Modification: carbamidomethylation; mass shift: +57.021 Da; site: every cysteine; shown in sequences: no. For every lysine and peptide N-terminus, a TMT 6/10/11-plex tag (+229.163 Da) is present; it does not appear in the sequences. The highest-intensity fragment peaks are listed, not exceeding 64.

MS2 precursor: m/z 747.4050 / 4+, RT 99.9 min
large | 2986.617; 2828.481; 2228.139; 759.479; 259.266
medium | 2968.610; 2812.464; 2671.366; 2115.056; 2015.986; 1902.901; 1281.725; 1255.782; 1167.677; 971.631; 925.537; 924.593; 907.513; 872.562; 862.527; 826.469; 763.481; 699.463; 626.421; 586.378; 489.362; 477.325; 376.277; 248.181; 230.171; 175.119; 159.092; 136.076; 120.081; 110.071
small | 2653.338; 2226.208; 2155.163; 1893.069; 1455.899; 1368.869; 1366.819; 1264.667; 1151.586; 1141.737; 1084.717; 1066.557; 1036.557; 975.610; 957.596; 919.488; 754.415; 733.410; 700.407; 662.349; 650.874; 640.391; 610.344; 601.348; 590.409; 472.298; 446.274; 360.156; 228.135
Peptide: KGDIVIGNLSWQEFSAVSESALR + a sodium ion in place of a proton (+21.982 Da) (site open)
P(correct): 90%
Other possibilities: none found
Source protein: Putative NADP-dependent oxidoreductase YfmJ (yfmJ, O34812) | Residues: 88-110 | Species: Bacillus subtilis | Neutral mass: 2985.591 Da
Assigned peaks: 175.119 is y1 | 446.274 is y4 | 662.349 is y6 | 919.488 is y9 | 1066.557 is y10 | 1902.901 is y17 | 2015.986 is y18 | 2115.056 is y19 | 2228.139 is y20 | 759.479 is b3 | 872.562 is b4 | 971.631 is b5 | 1084.717 is b6 | 1141.737 is b7 | 1255.782 is b8 | 1368.869 is b9 | 1455.899 is b10 | 2155.163 is b15 | 2226.208 is b16 | 2986.617 is p | 120.081 is imm. F | 159.092 is imm. W | 230.171 is cleaved tag

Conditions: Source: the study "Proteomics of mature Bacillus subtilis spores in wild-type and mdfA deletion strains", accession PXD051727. The sample originates from Bacillus subtilis PY79. Conditions of this sample: strain: PY79; material: mature spores; extract: high pH reversed-phase peptide fraction; fraction: 6. Digestion of the proteins employed trypsin. The mass spectrometer was Orbitrap Fusion.